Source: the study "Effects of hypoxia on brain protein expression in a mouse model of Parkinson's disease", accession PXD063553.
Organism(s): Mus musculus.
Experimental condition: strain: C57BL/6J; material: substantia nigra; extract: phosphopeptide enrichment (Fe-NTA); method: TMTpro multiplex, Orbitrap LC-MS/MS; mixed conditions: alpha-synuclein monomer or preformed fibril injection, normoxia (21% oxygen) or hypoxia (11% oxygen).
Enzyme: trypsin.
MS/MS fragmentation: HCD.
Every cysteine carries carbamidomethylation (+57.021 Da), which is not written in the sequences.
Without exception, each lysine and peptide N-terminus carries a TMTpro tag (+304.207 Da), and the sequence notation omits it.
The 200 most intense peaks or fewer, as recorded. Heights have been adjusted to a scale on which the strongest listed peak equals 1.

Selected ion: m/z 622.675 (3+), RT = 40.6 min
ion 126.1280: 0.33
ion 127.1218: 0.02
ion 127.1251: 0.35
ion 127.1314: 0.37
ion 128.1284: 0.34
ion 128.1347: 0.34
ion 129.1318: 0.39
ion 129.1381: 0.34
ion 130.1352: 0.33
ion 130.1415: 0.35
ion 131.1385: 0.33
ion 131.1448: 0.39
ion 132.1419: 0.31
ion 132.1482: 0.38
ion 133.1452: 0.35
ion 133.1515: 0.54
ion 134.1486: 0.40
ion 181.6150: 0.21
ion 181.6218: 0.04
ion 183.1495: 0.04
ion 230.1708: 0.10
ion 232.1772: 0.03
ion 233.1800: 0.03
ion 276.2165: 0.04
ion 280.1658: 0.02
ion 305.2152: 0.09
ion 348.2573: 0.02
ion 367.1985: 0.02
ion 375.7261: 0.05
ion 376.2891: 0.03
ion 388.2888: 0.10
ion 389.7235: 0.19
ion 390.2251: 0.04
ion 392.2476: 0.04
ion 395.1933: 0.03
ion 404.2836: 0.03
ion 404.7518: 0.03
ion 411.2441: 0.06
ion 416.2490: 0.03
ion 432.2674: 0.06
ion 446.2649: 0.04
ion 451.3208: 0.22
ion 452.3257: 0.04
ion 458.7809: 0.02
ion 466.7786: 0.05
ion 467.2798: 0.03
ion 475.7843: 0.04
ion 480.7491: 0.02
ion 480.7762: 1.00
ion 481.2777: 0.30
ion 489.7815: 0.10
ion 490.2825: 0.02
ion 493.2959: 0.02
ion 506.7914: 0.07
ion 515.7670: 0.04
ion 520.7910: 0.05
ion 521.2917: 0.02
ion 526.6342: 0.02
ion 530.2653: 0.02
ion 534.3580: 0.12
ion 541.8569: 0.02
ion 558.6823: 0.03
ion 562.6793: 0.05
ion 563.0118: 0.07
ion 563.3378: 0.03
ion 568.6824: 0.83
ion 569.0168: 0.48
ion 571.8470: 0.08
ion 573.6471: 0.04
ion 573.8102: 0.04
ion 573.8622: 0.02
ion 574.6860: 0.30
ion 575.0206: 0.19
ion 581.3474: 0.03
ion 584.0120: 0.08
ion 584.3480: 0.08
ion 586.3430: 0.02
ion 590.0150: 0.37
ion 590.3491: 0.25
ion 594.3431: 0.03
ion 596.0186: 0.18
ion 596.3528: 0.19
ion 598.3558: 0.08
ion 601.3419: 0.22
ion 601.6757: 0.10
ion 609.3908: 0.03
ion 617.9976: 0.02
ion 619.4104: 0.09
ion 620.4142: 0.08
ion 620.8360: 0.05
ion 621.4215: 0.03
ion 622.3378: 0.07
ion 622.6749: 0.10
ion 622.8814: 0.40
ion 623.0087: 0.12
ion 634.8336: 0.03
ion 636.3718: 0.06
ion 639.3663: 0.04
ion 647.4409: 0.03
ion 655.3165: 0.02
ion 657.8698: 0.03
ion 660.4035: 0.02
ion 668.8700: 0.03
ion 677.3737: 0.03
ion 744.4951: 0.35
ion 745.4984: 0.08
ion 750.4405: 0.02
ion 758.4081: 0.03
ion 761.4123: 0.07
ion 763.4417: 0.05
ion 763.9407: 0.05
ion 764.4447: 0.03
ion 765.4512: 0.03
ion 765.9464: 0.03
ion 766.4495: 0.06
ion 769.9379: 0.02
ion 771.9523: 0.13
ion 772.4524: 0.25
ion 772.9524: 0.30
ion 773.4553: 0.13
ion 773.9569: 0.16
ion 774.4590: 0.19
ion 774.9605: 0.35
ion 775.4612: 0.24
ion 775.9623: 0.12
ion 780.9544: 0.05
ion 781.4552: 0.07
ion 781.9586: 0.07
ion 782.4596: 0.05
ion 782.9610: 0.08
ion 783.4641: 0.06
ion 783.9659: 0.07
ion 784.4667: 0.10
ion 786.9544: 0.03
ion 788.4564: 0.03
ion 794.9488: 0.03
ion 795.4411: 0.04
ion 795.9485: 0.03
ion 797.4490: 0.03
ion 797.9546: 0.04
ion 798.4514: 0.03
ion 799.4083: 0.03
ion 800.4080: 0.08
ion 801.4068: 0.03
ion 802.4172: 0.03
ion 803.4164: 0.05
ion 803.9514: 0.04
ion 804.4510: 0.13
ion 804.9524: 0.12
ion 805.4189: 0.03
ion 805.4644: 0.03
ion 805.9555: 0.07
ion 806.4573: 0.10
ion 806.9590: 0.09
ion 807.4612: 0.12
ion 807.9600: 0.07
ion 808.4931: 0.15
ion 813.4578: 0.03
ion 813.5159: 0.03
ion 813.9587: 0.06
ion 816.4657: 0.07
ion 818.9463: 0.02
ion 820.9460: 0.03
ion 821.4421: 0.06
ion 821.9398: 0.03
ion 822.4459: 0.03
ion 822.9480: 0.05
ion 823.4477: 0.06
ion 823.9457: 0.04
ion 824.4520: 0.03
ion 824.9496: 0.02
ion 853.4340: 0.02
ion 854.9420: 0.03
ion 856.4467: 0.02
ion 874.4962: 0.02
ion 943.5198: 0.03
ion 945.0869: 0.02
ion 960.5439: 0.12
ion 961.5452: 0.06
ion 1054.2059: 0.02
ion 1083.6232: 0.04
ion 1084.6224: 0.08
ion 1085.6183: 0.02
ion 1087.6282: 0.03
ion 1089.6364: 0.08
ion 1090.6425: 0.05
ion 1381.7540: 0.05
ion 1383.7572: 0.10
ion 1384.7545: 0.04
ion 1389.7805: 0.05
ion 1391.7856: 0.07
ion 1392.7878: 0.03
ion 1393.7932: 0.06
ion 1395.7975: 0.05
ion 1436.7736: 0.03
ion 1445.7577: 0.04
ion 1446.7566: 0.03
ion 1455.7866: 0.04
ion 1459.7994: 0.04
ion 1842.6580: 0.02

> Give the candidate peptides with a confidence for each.
STERLS[Phospho]PLM[Oxidation]K (0.99)

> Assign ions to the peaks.
126.1280: reporter ion | 127.1218: reporter ion | 127.1251: reporter ion | 127.1314: reporter ion | 128.1284: reporter ion | 128.1347: reporter ion | 129.1318: reporter ion | 129.1381: reporter ion | 130.1352: reporter ion | 130.1415: reporter ion | 131.1385: reporter ion | 131.1448: reporter ion | 132.1419: reporter ion | 132.1482: reporter ion | 133.1452: reporter ion | 133.1515: reporter ion | 134.1486: reporter ion | 305.2152: tag ion | 389.7235: b4^2+ | 390.2251: b4^2+ isotope | 392.2476: b1 | 404.7518: y4^2+ | 446.2649: b5^2+ | 451.3208: y1 | 452.3257: y1 isotope | 480.7762: b6-98^2+ | 481.2777: b6-98^2+ isotope | 493.2959: b2 | 534.3580: y2-64 | 590.0150: precursor-98^3+ | 590.3491: precursor-98^3+ isotope | 594.3431: a3 | 598.3558: y2 | 601.3419: precursor-64^3+ | 601.6757: precursor-64^3+ isotope | 622.6749: precursor^3+ | 623.0087: precursor^3+ isotope | 634.8336: b8^2+ | 647.4409: y3-64 | 744.4951: y4-64 | 745.4984: y4-64 isotope | 761.4123: b4-17 | 808.4931: y4 | 874.4962: b5-17 | 960.5439: b6-98 | 961.5452: b6-98 isotope